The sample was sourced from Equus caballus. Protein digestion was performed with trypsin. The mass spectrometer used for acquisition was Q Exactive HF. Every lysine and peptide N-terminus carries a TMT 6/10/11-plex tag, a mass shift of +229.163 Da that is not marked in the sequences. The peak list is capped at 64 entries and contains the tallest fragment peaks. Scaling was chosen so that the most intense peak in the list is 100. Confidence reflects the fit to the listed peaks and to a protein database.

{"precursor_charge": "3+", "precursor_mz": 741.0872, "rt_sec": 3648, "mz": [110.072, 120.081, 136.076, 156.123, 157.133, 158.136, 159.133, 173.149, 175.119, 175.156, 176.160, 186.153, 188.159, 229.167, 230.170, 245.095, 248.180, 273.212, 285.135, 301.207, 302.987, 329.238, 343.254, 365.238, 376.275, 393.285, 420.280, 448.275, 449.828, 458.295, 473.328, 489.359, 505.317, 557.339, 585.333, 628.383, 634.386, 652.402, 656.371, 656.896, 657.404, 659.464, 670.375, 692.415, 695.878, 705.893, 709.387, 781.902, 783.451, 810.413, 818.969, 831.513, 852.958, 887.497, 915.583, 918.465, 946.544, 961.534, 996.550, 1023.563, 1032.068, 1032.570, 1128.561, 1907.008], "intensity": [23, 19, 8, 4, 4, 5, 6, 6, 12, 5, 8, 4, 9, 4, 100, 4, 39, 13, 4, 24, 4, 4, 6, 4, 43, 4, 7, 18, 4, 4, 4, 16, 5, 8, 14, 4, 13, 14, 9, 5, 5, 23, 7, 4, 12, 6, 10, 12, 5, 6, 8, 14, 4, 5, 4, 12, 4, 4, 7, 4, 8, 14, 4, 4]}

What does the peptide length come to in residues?
Peptide length = 14 residues.

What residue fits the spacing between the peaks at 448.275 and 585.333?
Observed difference: 137.058. Matching residue: histidine (H). Residue mass: 137.059.

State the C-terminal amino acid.
Lysine, written K.

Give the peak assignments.
110.072: immonium H | 120.081: immonium F | 230.170: intact tag | 273.212: a(1) | 285.135: FH internal | 301.207: b(1) | 376.275: y(1) | 420.280: a(2) | 448.275: b(2) | 489.359: y(2) | 557.339: a(3) | 585.333: b(3) | 652.402: y(8)++ | 656.371: b(4) | 659.464: y(4) | 695.878: b(8)++ | 781.902: b(10)++ | 783.451: y(10)++ | 810.413: b(11)++ | 818.969: y(11)++ | 831.513: y(6) | 887.497: y(12)++ | 918.465: b(6) | 946.544: y(7)

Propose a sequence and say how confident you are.
AFHAFDKDGDGIIK
Est. probability: 0.99

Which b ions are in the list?
b1, b2, b3, b4, b6, b8, b10 and b11.